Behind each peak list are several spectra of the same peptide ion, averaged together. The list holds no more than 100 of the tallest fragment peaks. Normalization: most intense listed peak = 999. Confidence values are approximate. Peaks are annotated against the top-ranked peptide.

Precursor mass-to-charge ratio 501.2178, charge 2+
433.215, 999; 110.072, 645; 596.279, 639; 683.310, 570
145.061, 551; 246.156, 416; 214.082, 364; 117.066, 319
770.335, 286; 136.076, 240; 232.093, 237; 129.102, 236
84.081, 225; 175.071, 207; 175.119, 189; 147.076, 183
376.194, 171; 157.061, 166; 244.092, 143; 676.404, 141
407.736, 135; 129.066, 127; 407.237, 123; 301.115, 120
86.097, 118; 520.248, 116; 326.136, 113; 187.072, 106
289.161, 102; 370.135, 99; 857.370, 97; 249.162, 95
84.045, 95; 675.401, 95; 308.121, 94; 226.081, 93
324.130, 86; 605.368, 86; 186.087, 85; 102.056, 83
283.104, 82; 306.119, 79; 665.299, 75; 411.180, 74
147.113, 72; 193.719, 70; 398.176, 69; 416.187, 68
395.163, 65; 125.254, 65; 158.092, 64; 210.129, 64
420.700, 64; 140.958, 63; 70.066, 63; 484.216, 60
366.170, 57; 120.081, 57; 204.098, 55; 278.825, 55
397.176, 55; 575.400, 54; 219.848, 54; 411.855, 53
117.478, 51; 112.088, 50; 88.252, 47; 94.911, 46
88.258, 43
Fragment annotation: [(112.088, "imm R-17"), (117.066, "a2"), (136.076, "imm Y"), (145.061, "b2"), (147.076, "int. SS-28"), (157.061, "int. SS-18"), (158.092, "y1-17"), (175.071, "int. SS"), (175.119, "y1"), (204.098, "a3"), (214.082, "b3-18"), (232.093, "b3"), (289.161, "y3"), (301.115, "b4-18"), (308.121, "int. SYG"), (376.194, "y4"), (416.187, "y5-17"), (433.215, "y5"), (596.279, "y6"), (665.299, "y7-18"), (683.310, "y7"), (770.335, "y8"), (857.370, "y9")]
Candidate sequences:
1. SGSSSYGSGGR, probability 0.99
Elemental formula: C38H60N14O18
Cleavages seen: 8 of 10
Source protein: Keratin, type II cytoskeletal 2 epidermal (KRT2, P35908)
Protein's organism: Homo sapiens
Residues whose order the peaks leave open: S1-G2

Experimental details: Sample source (organism): Homo sapiens. The peptide ions were fragmented by HCD.